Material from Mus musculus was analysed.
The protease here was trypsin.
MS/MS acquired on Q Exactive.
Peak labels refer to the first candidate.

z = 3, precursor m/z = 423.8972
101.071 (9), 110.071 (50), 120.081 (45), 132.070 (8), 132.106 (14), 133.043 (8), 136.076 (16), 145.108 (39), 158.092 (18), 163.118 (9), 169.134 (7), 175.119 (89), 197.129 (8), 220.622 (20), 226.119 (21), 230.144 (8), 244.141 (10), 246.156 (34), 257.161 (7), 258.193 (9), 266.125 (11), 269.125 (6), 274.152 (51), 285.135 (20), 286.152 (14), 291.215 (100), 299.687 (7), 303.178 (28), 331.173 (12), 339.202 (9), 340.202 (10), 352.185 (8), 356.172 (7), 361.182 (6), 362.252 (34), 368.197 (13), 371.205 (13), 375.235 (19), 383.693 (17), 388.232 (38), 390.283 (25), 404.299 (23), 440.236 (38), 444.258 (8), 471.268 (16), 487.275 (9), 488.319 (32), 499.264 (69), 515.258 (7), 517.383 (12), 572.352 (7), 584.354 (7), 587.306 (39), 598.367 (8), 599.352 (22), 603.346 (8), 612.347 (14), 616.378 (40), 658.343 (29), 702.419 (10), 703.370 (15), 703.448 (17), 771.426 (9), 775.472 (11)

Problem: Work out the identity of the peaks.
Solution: y(1)+ +R 175.119, y(2)+ +Q 303.178, y(3)+ +H 440.236, y(3)++ 220.622, y(4)+ +F 587.306, y(5)+ +A 658.343, y(6)+ +L 771.426, b(1)+ +[+144.1021]-E 274.152, b(2)+ +P 371.205, b(3)+ +Q 499.264, b(4)+ +L 612.347, y(1)-NH3+ 158.092, y(2)-NH3+ 286.152, a(1)+ 246.156, a(3)+ 471.268, a(4)+ 584.354, internal PQ 226.119, internal HQ 266.125, internal FH 285.135, internal PQL 339.202, internal AFH 356.172, imm(Q) 101.071, imm(H) 110.071, imm(F) 120.081, tag ion 145.108

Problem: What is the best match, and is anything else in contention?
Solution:
* [+144.1021]-EPQLAFHQR	almost certain, 99%